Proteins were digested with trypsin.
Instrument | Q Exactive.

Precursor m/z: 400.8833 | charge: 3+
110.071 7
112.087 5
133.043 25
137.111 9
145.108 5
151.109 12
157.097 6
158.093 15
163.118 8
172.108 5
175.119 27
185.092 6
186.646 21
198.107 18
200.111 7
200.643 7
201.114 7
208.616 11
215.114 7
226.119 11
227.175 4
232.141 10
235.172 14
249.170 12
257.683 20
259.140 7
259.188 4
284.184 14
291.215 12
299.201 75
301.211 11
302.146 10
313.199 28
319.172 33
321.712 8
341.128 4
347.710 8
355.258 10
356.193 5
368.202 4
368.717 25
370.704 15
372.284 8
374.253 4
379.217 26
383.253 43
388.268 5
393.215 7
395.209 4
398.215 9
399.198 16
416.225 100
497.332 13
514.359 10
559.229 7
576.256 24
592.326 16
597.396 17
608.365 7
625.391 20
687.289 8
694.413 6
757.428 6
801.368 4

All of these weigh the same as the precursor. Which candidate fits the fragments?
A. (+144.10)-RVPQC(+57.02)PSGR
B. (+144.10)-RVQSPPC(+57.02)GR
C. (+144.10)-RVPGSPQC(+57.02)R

(+144.10)-RVPQC(+57.02)PSGR, option A. b and y ions with a match: 15 for A, 6 for B and 7 for C.

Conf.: very high, 99%
Peaks accounted for: immonium R-NH3 at 112.087 | immonium C(cam) at 133.043 | whole tag at 145.108 | b1²⁺ at 151.109 | internal-PS-CO at 157.097 | y1-NH3 at 158.093 | y1 at 175.119 | internal-PS at 185.092 | b2²⁺ at 200.643 | y4²⁺ at 208.616 | y2-NH3 at 215.114 | internal-PQ at 226.119 | y2 at 232.141 | b3²⁺ at 249.170 | b1 at 301.211 | y3-NH3 at 302.146 | b4²⁺ at 313.199 | y3 at 319.172 | a2 at 372.284 | b2-NH3 at 383.253 | b5²⁺ at 393.215 | precursor-NH3³⁺ at 395.209 | y4-H2O at 398.215 | y4-NH3 at 399.198 | y4 at 416.225 | b3 at 497.332 | y5-NH3 at 559.229 | y5 at 576.256 | a4 at 597.396 | b4-NH3 at 608.365 | b4 at 625.391 | y6-NH3 at 687.289 | y7 at 801.368